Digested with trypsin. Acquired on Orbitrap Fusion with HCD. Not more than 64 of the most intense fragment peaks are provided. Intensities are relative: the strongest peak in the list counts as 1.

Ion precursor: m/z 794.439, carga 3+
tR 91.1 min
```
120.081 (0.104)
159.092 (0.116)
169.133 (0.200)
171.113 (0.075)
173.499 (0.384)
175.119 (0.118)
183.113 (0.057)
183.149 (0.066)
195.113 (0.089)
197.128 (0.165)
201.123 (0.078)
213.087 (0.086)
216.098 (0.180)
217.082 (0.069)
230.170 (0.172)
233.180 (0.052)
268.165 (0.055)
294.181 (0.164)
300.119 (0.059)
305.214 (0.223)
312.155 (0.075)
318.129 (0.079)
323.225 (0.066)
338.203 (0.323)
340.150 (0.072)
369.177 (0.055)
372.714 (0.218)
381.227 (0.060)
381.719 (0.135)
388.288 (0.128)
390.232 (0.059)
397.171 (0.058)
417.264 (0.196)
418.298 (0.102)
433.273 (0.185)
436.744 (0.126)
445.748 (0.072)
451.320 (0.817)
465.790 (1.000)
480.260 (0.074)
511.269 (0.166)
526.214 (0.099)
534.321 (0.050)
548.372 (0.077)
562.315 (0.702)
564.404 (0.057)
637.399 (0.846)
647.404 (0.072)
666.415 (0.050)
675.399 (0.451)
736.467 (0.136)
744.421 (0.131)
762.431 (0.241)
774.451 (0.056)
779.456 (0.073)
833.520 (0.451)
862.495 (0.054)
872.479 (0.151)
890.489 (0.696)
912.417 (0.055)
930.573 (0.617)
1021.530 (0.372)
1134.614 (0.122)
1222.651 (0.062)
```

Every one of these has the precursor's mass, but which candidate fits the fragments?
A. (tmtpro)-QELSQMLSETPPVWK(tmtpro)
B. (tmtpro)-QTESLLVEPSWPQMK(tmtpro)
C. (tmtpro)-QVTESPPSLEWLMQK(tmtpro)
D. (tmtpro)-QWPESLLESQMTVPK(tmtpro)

The answer is A. How many b and y ions match? 14 for A, 3 for B, 3 for C and 3 for D.

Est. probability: 99%
Ions assigned: 159.092 is imm W | 169.133 is internal PV-CO | 183.113 is internal LS-H2O | 195.113 is internal PP | 197.128 is internal PV | 201.123 is internal LS | 216.098 is internal SQ | 217.082 is internal SE | 294.181 is internal PPV | 300.119 is internal SET-H2O | 305.214 is cleaved tag | 318.129 is internal SET | 417.264 is y4 2+ | 433.273 is b1 | 451.320 is y1 | 465.790 is y5 2+ | 480.260 is internal PPVW | 534.321 is a2 | 562.315 is b2 | 637.399 is y2 | 647.404 is a3 | 675.399 is b3 | 736.467 is y3 | 744.421 is b4-H2O | 762.431 is b4 | 833.520 is y4 | 862.495 is a5 | 872.479 is b5-H2O | 890.489 is b5 | 930.573 is y5 | 1021.530 is b6 | 1134.614 is b7